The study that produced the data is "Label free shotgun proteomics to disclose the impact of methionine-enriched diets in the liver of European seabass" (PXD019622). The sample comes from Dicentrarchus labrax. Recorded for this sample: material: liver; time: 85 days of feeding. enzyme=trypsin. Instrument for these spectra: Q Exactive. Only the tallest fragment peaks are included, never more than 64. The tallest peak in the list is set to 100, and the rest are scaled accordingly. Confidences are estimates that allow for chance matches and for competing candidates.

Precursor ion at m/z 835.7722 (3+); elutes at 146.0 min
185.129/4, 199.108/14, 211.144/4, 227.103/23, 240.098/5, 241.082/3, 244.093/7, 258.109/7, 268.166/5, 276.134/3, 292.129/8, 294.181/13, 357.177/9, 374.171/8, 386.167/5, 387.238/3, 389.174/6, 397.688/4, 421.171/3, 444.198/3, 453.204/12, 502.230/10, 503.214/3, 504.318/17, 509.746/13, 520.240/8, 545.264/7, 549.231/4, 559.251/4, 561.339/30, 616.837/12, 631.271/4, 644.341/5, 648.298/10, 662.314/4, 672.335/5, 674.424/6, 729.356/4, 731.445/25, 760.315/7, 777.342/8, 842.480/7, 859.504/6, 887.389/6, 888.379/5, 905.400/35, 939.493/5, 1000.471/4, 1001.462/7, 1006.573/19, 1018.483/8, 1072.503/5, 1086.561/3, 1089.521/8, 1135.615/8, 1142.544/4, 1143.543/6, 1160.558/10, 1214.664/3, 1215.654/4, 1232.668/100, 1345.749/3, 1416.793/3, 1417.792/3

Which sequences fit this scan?
QDIYQEQLAAIPEFQGLGPLFK [0.99]

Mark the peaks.
1232.668 [y11], 905.400 [b7], 561.339 [y5], 731.445 [y7], 227.103 [PE internal], 1006.573 [y9], 504.318 [y4], 199.108 [PE-CO internal], 294.181 [y2], 616.837 [y11++], 1160.558 [b10], 648.298 [b5], 502.230 [b4-H2O], 357.177 [b3], 1135.615 [y10], 777.342 [b6], 374.171 [PEF internal], 520.240 [b4], 1089.521 [b9], 292.129 [YQ internal], 1018.483 [b8], 1001.462 [b8-NH3], 760.315 [b6-NH3], 842.480 [y8-NH3], 258.109 [QE internal], 244.093 [b2], 887.389 [b7-H2O], 674.424 [y6], 859.504 [y8], 386.167 [QEQ internal], 672.335 [PEFQGL internal], 268.166 [LGP internal], 888.379 [b7-NH3], 1072.503 [b9-NH3], 240.098 [QE-H2O internal], 211.144 [IP internal], 185.129 [LA internal], 631.271 [b5-NH3], 549.231 [YQEQ internal], 1142.544 [b10-H2O], 1000.471 [b8-H2O], 559.251 [PEFQG internal], 1345.749 [y12], 1417.792 [y13 13C], 1416.793 [y13], 421.171 [YQE internal], 276.134 [FQ internal], 1214.664 [y11-H2O], 503.214 [b4-NH3]

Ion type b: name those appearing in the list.
b2, b3, b4, b5, b6, b7, b8, b9 and b10.

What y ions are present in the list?
y2, y4, y5, y6, y7, y8, y9, y10, y11, y12 and y13.

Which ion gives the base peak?
m/z 1232.668 represents y11, namely the last 11 residues (PEFQGLGPLFK), charge 1+.